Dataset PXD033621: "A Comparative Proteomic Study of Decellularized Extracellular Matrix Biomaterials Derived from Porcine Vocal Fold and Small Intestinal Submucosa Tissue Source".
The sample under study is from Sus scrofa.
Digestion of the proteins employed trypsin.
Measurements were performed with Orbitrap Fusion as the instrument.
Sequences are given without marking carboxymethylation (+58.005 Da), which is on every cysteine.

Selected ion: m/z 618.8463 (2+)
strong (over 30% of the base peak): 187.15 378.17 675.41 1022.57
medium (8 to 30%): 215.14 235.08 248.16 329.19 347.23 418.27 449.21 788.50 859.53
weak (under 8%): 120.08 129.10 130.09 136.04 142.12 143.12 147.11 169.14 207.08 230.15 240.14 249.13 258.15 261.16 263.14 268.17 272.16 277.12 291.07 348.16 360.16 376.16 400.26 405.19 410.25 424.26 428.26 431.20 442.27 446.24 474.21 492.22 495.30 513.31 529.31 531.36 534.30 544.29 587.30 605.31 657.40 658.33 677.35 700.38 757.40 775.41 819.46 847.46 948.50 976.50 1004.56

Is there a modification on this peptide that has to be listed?
Yes, this peptide carries dioxidation on M3.

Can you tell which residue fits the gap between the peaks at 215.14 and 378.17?
Gap: 163.03 | Match: methionine (M) with dioxidation | Residue mass: 163.03

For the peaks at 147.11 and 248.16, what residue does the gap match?
The difference is 101.05, which corresponds to threonine (T), residue mass 101.05.

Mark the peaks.
147.11 -> y1 +K | 248.16 -> y2 +T | 347.23 -> y3 +V | 418.27 -> y4 +A | 531.36 -> y5 +L | 675.41 -> y7 +GS | 788.50 -> y8 +L | 859.53 -> y9 +A | 1022.57 -> y10 +M(+31.99) | 215.14 -> b2 +TL | 378.17 -> b3 +M(+31.99) | 449.21 -> b4 +A | 129.10 -> y1-H2O | 130.09 -> y1-NH3 | 230.15 -> y2-H2O | 400.26 -> y4-H2O | 657.40 -> y7-H2O | 1004.56 -> y10-H2O | 360.16 -> b3-H2O | 431.20 -> b4-H2O | 544.29 -> b5-H2O | 187.15 -> a2 | 207.08 -> M(+31.99)A-CO internal | 235.08 -> M(+31.99)A internal | 240.14 -> LGS-H2O internal | 249.13 -> LM(+31.99)-CO internal | 258.15 -> LGS internal | 272.16 -> SLA internal | 277.12 -> LM(+31.99) internal | 329.19 -> ALGS internal | 348.16 -> LM(+31.99)A internal | 405.19 -> M(+31.99)ALG internal

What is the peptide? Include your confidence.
{"TLM(+31.99)ALGSLAVTK": "90%"}

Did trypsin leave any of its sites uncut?
It has none.

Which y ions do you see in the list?
y1, y2, y3, y4, y5, y7, y8, y9 and y10.

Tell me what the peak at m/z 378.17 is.
For m/z 378.17, the assignment is b3: the first 3 residues (TLM), charge 1+.